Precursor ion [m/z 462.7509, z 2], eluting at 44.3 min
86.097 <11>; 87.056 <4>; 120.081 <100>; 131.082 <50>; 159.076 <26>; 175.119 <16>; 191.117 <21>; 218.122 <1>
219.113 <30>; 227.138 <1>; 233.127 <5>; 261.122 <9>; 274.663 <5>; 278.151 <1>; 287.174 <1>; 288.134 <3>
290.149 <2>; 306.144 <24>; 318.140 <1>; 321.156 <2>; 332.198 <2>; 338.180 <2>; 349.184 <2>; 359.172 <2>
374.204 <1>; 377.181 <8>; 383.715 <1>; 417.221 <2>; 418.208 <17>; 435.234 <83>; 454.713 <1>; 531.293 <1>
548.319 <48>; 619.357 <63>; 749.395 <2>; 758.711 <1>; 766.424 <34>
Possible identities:
1) SAFALPYR	secure, 99%
Monoisotopic mass: 923.4865 Da
Bonds covered: 6 of 7
From protein: CAC2 (cac2, A0A8S9A1E3)
Residues: 472-479
Measured neutral mass: 923.487 Da
Ion assignments: 86.097 (imm L/I), 120.081 (imm F), 131.082 (a2), 159.076 (b2), 175.119 (y1), 191.117 (int(AF-CO)), 219.113 (int(AF)), 233.127 (int(PY-CO)), 261.122 (int(PY)), 274.663 (y4^2+), 278.151 (a3), 288.134 (b3-H2O), 290.149 (int(AFA)), 306.144 (b3), 321.156 (y2-NH3), 332.198 (int(FAL)), 338.180 (y2), 349.184 (a4), 359.172 (b4-H2O), 374.204 (int(LPY)), 377.181 (b4), 383.715 (y6^2+), 417.221 (y3-H2O), 418.208 (y3-NH3), 435.234 (y3), 531.293 (y4-NH3), 548.319 (y4), 619.357 (y5), 749.395 (y6-NH3), 766.424 (y6)

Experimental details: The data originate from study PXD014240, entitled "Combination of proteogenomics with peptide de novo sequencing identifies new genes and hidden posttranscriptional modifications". The analysed material came from Sordaria macrospora. Sample details: strain: R19027 (wild type); genotype: wild type; genome: PRJNA391581; material: mycelium; time: 7 days; medium: BMM liquid medium; method: trypsin digestion, pH 8. Proteolysis was carried out with trypsin.